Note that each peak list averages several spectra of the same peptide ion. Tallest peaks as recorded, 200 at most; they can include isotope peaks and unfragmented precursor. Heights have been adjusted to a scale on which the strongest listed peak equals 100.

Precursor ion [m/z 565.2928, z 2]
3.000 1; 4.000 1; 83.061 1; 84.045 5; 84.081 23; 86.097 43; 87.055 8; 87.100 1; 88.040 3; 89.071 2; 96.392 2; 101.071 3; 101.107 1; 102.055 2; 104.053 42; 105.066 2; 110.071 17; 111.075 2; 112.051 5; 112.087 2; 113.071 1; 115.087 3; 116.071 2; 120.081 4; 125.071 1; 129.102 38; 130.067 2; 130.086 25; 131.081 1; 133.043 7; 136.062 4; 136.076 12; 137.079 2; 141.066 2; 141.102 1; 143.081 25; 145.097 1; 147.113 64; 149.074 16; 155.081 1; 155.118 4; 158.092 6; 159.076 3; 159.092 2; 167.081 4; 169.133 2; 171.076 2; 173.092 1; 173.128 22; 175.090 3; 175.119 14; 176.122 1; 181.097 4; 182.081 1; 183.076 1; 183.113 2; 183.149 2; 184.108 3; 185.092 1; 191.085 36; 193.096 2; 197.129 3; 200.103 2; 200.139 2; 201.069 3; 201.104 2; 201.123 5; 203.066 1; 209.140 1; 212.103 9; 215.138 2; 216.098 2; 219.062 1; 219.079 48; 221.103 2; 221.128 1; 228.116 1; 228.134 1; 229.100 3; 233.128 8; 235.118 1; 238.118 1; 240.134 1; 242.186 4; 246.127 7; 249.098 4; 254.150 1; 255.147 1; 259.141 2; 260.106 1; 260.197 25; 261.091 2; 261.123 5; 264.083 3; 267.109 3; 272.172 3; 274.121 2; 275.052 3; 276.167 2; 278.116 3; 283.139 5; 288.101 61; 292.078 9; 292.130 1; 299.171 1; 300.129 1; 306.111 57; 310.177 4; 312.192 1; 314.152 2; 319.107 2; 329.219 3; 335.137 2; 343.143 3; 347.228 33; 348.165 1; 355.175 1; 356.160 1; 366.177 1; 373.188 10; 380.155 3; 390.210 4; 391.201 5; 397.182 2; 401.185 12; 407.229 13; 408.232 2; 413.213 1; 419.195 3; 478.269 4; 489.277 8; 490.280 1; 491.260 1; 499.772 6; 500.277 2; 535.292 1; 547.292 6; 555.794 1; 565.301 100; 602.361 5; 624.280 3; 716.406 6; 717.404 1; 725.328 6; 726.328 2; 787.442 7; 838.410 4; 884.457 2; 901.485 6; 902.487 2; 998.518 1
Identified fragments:
- y1 +R, 175.119
- y2 +T, 276.167
- y3 +N, 390.210
- y4 +V, 489.277
- y5 +I, 602.361
- y6 +N, 716.406
- y7 +A, 787.442
- y8 +N, 901.485
- y9++ +P, 499.772
- b2 +MP, 229.100
- b3 +N, 343.143
- y1-NH3, 158.092
- y2-NH3, 259.141
- y8-NH3, 884.457
- y9-NH3++, 491.260
- b6-NH3, 624.280
- a2, 201.104
- parent++, 565.301
- imm(L/I), 86.097
- imm(N), 87.055
- imm(M), 104.053
- imm(R-NH3), 112.087
- imm(L/I) iso1, 87.100
- y1 iso1, 176.122
- y4 iso1, 490.280
- y9++ iso1, 500.277
- y6 iso1, 717.404
- y8 iso1, 902.487
Best hit: MPNANIVNTR (confidence 0.99)
Chemical formula: C46H80N16O15S
Bond coverage: 9 of 9

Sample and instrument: The sample under study is from Escherichia coli. Precursor fragmentation: HCD.